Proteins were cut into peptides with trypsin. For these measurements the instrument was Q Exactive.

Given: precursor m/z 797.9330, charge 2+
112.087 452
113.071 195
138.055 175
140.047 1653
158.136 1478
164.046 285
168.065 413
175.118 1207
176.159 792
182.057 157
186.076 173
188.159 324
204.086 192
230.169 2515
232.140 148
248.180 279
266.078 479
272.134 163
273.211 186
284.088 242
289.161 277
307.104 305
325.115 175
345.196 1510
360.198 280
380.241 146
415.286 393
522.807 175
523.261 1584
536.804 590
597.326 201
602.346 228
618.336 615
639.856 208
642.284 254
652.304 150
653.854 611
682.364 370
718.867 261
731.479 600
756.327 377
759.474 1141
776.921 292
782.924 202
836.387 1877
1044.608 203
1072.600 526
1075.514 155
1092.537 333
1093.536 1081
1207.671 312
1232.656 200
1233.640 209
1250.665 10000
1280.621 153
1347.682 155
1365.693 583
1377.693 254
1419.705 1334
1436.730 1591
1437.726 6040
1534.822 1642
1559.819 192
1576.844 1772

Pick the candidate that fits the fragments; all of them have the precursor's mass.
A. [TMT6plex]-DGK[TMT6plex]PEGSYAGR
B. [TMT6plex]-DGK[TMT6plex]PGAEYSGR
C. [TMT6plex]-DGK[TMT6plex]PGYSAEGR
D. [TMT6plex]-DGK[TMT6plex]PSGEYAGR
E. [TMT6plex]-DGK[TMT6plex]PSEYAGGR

It is E, [TMT6plex]-DGK[TMT6plex]PSEYAGGR.

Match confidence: high
Labelled peaks: {"imm(R-NH3)": 112.087, "y1": 175.118, "tag ion": 230.169, "y2": 232.140, "y3-NH3": 272.134, "y3": 289.161, "b1": 345.196, "y4": 360.198, "internal GK[TMT6plex]": 415.286, "y5": 523.261, "b6(2+)": 536.804, "y9(2+)": 597.326, "b7(2+)": 618.336, "y6": 652.304, "b8(2+)": 653.854, "b9(2+)": 682.364, "a3": 731.479, "b3": 759.474, "y8": 836.387, "a6": 1044.608, "b6": 1072.600, "y10-H2O": 1232.656, "y10-NH3": 1233.640, "y10": 1250.665}